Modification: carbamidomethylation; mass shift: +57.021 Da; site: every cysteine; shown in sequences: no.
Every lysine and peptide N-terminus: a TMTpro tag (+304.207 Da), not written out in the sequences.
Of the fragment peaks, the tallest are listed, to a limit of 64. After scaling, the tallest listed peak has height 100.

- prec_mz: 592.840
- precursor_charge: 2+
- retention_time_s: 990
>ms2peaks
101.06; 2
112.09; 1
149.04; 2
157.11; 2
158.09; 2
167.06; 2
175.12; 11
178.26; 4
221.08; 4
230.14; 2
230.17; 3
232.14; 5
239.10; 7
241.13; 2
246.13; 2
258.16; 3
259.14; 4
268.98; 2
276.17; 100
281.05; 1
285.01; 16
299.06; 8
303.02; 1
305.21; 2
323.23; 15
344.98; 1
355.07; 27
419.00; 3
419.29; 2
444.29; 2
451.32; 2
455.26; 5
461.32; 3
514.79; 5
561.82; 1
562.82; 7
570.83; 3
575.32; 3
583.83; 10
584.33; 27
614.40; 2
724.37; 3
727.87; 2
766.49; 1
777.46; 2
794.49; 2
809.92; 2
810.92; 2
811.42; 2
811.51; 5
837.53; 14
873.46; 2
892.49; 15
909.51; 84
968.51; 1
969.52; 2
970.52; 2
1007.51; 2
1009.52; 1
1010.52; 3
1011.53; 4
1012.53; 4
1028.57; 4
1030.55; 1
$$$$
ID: RLGYDTR
How sure: 0.75
Neutral mass: 1183.665 Da
Explained peaks:
- R-17 immonium, 112.09
- y1-18, 157.11
- y1-17, 158.09
- y1, 175.12
- y2-18, 258.16
- y2-17, 259.14
- y2, 276.17
- cleaved tag, 305.21
- b5^2, 455.26
- b1, 461.32
- parent-18^2, 583.83
- parent-17^2, 584.33
- b3-17, 614.40
- y6, 724.37
- a4, 766.49
- b4-17, 777.46
- b4, 794.49
- b5-17, 892.49
- b5, 909.51

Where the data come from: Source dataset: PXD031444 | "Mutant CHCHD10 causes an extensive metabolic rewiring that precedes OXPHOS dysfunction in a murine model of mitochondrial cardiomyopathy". Material from Mus musculus was analysed. Recorded for this sample: material: heart. The proteins were cleaved with trypsin. Acquired on Orbitrap Fusion Lumos with HCD.